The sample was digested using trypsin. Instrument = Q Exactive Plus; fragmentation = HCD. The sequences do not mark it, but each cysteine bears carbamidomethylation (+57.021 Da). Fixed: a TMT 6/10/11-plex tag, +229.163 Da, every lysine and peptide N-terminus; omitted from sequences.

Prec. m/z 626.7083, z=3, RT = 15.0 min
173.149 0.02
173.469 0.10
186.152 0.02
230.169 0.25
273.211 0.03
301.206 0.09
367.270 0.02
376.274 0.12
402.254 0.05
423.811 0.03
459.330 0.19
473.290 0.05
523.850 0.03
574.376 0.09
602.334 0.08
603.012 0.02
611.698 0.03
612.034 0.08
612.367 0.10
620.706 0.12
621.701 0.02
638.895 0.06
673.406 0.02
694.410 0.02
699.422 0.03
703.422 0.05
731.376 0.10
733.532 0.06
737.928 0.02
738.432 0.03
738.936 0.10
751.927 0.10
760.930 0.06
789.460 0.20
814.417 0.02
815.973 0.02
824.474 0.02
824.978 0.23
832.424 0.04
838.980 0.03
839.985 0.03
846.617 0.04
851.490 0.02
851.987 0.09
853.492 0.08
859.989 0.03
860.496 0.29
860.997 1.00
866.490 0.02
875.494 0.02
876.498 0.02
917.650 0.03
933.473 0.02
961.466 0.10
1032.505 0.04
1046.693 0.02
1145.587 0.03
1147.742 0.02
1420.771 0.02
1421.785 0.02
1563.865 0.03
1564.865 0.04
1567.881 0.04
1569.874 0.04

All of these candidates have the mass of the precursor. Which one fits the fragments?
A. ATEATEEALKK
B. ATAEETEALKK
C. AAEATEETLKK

B, which is ATAEETEALKK. For the b and y ions, the match counts are 20 for A, 25 for B and 10 for C.

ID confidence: almost certain, 99%
Fragment ions: 230.17 (whole tag) | 789.46 (y10^2) | 459.33 (y4^2) | 376.27 (y1) | 620.71 (precursor-H2O^3) | 961.47 (b7) | 738.94 (y9^2) | 731.38 (b5) | 751.93 (b10^2) | 574.38 (y6^2) | 301.21 (b1) | 602.33 (b4) | 638.90 (y7^2) | 733.53 (y2) | 402.25 (b2) | 703.42 (y8^2) | 473.29 (b3) | 846.62 (y3) | 832.42 (b6) | 1032.51 (b8) | 917.65 (y4) | 273.21 (a1) | 423.81 (y3^2) | 523.85 (y5^2) | 1145.59 (b9) | 367.27 (y2^2) | 1147.74 (y6) | 933.47 (a7) | 1046.69 (y5) | 694.41 (y8-H2O^2) | 814.42 (b6-H2O)